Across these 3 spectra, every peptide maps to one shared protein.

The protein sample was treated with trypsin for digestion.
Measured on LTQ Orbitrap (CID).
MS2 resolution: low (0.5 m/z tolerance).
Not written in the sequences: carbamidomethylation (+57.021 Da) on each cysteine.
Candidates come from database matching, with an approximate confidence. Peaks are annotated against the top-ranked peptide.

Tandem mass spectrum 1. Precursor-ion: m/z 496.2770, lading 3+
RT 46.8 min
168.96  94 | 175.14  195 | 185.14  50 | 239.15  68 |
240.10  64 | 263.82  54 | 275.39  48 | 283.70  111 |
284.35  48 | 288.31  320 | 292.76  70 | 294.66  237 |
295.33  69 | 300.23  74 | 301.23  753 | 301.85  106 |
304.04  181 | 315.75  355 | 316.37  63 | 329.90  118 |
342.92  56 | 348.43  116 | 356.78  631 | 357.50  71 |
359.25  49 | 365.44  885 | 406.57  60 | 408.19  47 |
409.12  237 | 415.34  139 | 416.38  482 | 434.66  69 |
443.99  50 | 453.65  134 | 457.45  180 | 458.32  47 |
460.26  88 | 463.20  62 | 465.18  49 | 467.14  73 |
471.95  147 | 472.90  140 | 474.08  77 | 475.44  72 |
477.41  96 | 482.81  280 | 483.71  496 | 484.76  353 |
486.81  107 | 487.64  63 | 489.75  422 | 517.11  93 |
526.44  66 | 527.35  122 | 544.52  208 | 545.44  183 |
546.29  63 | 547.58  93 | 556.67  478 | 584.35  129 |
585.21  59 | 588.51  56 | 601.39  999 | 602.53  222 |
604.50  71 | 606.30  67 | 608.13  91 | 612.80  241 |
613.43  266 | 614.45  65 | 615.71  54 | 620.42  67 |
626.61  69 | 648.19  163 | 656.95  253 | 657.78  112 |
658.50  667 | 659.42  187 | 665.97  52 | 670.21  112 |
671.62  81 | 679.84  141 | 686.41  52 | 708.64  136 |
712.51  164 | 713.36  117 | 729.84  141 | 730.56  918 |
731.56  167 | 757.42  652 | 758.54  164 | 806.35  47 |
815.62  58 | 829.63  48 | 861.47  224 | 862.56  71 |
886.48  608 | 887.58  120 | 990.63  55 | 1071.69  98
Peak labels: 175.14 is y1, 288.31 is y2, 301.23 is y5++, 329.90 is b6++, 415.34 is y7++, 416.38 is y3 or b4, 443.99 is b8++, 471.95 is y8++, 526.44 is y4-H2O, 544.52 is y4, 584.35 is y5-NH3, 585.21 is y5-NH3 13C, 601.39 is y5, 602.53 is y5 13C, 656.95 is b12++, 658.50 is b6, 659.42 is b6 13C, 679.84 is y11++, 708.64 is y12++, 730.56 is y6, 731.56 is y6 13C, 757.42 is b7, 758.54 is b7 13C, 829.63 is y7, 886.48 is b8, 887.58 is b8 13C, 1071.69 is y9 or b10
Interpretation: AGMRELVEGQKIR (near certain, 99%)

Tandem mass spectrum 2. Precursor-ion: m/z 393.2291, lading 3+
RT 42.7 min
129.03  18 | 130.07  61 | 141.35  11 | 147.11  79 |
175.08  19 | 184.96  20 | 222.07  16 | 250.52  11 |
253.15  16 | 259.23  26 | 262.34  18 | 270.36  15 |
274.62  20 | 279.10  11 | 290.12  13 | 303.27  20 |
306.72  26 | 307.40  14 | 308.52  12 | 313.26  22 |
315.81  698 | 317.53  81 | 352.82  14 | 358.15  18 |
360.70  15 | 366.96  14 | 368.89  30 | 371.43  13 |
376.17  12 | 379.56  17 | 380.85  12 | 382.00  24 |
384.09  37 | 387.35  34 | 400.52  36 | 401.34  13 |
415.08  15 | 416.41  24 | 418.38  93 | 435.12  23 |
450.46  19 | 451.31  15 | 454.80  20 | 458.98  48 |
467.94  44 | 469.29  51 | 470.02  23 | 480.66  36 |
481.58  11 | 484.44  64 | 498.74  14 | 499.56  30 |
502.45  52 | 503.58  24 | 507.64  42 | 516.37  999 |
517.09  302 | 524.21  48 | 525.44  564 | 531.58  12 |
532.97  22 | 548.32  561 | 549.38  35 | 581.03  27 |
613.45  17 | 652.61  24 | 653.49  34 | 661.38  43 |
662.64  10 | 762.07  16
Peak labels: 130.07 is y1-NH3, 147.11 is y1, 259.23 is y4++, 315.81 is y5++, 418.38 is y3, 516.37 is b8++, 532.97 is y8++, 548.32 is b4, 549.38 is b4 13C, 661.38 is b5
Interpretation: IRYDLVRDK (near certain, 99%)

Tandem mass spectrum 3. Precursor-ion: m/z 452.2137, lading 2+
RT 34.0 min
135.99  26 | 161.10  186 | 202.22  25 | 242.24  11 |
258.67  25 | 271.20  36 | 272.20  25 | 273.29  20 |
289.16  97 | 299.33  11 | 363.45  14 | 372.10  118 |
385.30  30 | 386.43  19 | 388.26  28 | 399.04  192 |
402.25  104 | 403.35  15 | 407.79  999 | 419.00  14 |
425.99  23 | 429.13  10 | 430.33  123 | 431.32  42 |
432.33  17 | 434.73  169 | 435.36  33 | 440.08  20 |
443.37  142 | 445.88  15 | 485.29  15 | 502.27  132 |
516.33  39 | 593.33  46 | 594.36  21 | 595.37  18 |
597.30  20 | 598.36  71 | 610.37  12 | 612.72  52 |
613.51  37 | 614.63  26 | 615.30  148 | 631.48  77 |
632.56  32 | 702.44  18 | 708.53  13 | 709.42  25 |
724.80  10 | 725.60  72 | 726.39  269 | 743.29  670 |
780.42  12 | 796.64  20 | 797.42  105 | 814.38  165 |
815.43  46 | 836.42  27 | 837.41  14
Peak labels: 161.10 is y2, 202.22 is b2, 271.20 is y3-H2O, 289.16 is y3, 385.30 is y4-NH3, 388.26 is b4, 402.25 is y4, 403.35 is y4 13C, 443.37 is precursor-H2O++, 502.27 is b5, 516.33 is y5, 597.30 is b6-H2O, 598.36 is b6-NH3, 615.30 is b6, 726.39 is b7-NH3, 743.29 is b7, 797.42 is b8-NH3, 814.38 is b8, 815.43 is b8 13C
Interpretation: NSADNLQAA (near certain, 99%)

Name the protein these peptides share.
Cold-shock protein (E0H31_24585, A0A1Q8HG48, Rhizobium leguminosarum).

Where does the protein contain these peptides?
AGMRELVEGQKIR (37-49), IRYDLVRDK (48-56), NSADNLQAA (61-69).

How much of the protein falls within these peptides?
They cover 42% of the protein, 29 of its 69 residues.